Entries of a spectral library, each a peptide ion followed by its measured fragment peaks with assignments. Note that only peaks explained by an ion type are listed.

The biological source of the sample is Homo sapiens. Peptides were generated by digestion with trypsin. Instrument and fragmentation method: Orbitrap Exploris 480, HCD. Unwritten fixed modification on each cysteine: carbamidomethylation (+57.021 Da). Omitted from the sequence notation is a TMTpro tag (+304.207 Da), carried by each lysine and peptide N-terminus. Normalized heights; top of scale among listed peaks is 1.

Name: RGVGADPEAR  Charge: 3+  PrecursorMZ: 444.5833
'112.087','0.158' [imm(R-NH3)]  '158.093','0.177' [y1-NH3]
'175.119','0.607' [y1]  '229.130','0.102' [y2-NH3]
'246.156','0.696' [y2]  '305.215','0.099' [whole tag]
'430.749','0.509' [b6++]  '455.225','0.109' [y4-NH3]
'472.252','1.000' [y4]  '501.311','0.132' [b2-NH3]
'657.401','0.082' [b4-NH3]  '715.336','0.071' [y7]
'871.426','0.053' [y9]
Posterior probability: 0.99

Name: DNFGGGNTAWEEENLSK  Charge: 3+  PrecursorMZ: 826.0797
'120.081','0.079' [imm(F)]  '159.092','0.787' [imm(W)]
'241.082','0.132' [internal EE-H2O]  '258.124','0.067' [internal AW]
'259.092','0.115' [internal EE]  '305.214','0.098' [whole tag]
'316.129','0.125' [internal WE]  '420.241','0.147' [b1]
'445.171','0.061' [internal WEE]  '451.320','0.410' [y1]
'534.285','0.169' [b2]  '538.352','1.000' [y2]
'651.436','0.202' [y3]  '653.358','0.098' [a3]
'681.352','0.252' [b3]  '738.374','0.235' [b4]
'765.479','0.181' [y4]  '795.395','0.181' [b5]
'852.416','0.227' [b6]  '894.521','0.085' [y5]
'966.460','0.219' [b7]  '1039.511','0.058' [a8]
'1049.496','0.101' [b8-H2O]  '1067.508','0.236' [b8]
'1110.549','0.078' [a9]  '1120.535','0.104' [b9-H2O]
'1138.545','0.417' [b9]
Posterior probability: 0.99

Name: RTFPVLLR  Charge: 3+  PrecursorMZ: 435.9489
'112.087','0.170' [imm(R-NH3)]  '120.081','0.591' [imm(F)]
'158.092','0.225' [y1-NH3]  '169.134','0.176' [internal PV-CO]
'175.119','1.000' [y1]  '197.128','0.146' [internal PV]
'231.161','0.108' [b1++]  '271.176','0.153' [y2-NH3]
'288.203','0.081' [y2]  '305.214','0.183' [whole tag]
'310.212','0.119' [internal PVL]  '355.219','0.096' [b3++]
'384.261','0.087' [y3-NH3]  '401.287','0.155' [y3]
'453.280','0.182' [b5++]  '500.355','0.147' [y4]
'509.822','0.095' [b6++]  '545.337','0.209' [b2-NH3]
'597.408','0.586' [y5]  '692.405','0.088' [b3-NH3]
'744.477','0.163' [y6]  '845.525','0.257' [y7]
Posterior probability: 0.99

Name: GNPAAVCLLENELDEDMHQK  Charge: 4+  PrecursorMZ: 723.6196
'110.071','0.132' [imm(H)]  '226.082','0.049' [internal EN-H2O]
'240.134','0.092' [internal PAA]  '244.093','0.091' [internal EN]
'246.127','0.213' [internal CL-CO]  '260.106','0.080' [internal VC]
'274.122','0.136' [internal CL]  '305.214','0.050' [whole tag]
'357.177','0.055' [internal LEN]  '358.722','0.081' [y3++]
'387.206','0.058' [internal CLL]  '451.320','0.301' [y1]
'476.279','1.000' [b2]  '562.351','0.080' [y2-NH3]
'579.378','0.254' [y2]  '603.791','0.052' [y7++]
'616.373','0.057' [a4]  '644.368','0.306' [b4]
'660.333','0.064' [y8++]  '687.411','0.058' [a5]
'715.405','0.659' [b5]  '716.437','0.132' [y3]
'781.874','0.065' [y10++]  '814.474','0.243' [b6]
'837.889','0.048' [y11-NH3++]  '846.397','0.067' [y11++]
'847.477','0.097' [y4]  '902.938','0.050' [y12++]
'962.505','0.062' [y5]  '974.503','0.074' [b7]
'1206.574','0.079' [y7]
Posterior probability: 0.99

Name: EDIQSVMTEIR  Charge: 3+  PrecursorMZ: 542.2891
'158.092','0.047' [y1-NH3]  '159.113','0.072' [internal SV-CO]
'175.119','0.162' [y1]  '187.107','0.027' [internal SV]
'215.085','0.035' [internal MT-H2O]  '231.097','0.042' [internal TE]
'233.095','0.022' [internal MT]  '271.176','0.070' [y2-NH3]
'288.203','0.219' [y2]  '305.214','0.035' [whole tag]
'344.127','0.039' [internal MTE-H2O]  '362.138','0.025' [internal MTE]
'417.245','0.045' [y3]  '434.257','0.102' [b1]
'518.293','0.164' [y4]  '549.283','1.000' [b2]
'631.323','0.025' [y5-H2O]  '634.372','0.059' [a3]
'649.333','0.312' [y5]  '662.367','0.235' [b3]
'748.402','0.094' [y6]  '790.426','0.055' [b4]
'835.433','0.230' [y7]  '859.447','0.092' [b5-H2O]
'877.458','0.037' [b5]  '946.466','0.038' [y8-NH3]
'963.492','0.025' [y8]
Posterior probability: 0.99